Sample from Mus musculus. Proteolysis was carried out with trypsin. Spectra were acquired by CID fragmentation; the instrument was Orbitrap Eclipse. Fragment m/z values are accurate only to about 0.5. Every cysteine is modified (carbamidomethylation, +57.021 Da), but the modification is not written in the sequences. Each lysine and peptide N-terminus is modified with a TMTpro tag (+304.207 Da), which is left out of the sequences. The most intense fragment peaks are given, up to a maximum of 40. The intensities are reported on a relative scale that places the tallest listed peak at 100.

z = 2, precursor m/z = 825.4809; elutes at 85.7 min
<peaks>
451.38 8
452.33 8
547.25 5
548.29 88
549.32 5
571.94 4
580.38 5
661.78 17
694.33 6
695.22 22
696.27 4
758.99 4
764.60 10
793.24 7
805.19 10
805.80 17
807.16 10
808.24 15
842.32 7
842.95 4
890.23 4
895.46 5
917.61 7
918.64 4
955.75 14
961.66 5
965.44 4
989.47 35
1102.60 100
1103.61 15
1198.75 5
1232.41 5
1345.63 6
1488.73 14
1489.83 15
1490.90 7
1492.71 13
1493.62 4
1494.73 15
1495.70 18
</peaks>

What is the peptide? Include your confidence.
FQDFFIPK
Conf.: 0.99
Other candidates: none close

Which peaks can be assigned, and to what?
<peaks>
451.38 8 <y1>
452.33 8 <b1>
547.25 5 <unassigned>
548.29 88 <y2>
549.32 5 <y2 13C>
571.94 4 <unassigned>
580.38 5 <b2>
661.78 17 <unassigned>
694.33 6 <unassigned>
695.22 22 <b3>
696.27 4 <b3 13C>
758.99 4 <unassigned>
764.60 10 <unassigned>
793.24 7 <unassigned>
805.19 10 <unassigned>
805.80 17 <unassigned>
807.16 10 <unassigned>
808.24 15 <y4>
842.32 7 <b4>
842.95 4 <unassigned>
890.23 4 <unassigned>
895.46 5 <unassigned>
917.61 7 <unassigned>
918.64 4 <unassigned>
955.75 14 <y5>
961.66 5 <unassigned>
965.44 4 <unassigned>
989.47 35 <b5>
1102.60 100 <b6>
1103.61 15 <b6 13C>
1198.75 5 <y7>
1232.41 5 <unassigned>
1345.63 6 <unassigned>
1488.73 14 <unassigned>
1489.83 15 <unassigned>
1490.90 7 <unassigned>
1492.71 13 <unassigned>
1493.62 4 <unassigned>
1494.73 15 <unassigned>
1495.70 18 <unassigned>
</peaks>

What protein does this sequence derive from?
Cytochrome P450 2D26 (Cyp2d26, Q8CIM7), residues 387 to 394.

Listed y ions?
y1, y2, y4, y5 and y7.